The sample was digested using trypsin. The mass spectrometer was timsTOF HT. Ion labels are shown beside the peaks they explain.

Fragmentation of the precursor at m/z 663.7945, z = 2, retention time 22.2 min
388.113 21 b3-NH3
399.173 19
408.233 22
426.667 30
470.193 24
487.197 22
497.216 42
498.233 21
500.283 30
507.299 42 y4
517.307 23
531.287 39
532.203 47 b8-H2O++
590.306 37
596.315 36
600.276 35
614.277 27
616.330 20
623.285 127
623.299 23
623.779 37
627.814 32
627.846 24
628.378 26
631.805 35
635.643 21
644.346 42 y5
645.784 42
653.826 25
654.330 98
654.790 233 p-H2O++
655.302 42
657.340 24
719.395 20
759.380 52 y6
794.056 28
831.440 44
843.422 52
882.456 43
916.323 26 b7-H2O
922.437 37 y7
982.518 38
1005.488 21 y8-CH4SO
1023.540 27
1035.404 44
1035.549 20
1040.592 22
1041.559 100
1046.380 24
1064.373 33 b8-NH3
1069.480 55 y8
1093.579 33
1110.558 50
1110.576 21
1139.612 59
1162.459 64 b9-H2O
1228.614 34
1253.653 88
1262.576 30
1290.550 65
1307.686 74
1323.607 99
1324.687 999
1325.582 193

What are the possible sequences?
1) QEM(+15.99)YDHNFVK, probability 0.99

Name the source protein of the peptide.
RHS repeat protein (D1632_15390, A0A3M7L862), residues 708 to 717.

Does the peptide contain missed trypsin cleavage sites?
No missed sites.

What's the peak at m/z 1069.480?
At m/z 1069.480: y8, corresponding to the last 8 residues (MYDHNFVK), charge 1+.

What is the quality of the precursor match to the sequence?
The mass error is +2.6 ppm, as the calculated m/z is 663.7928.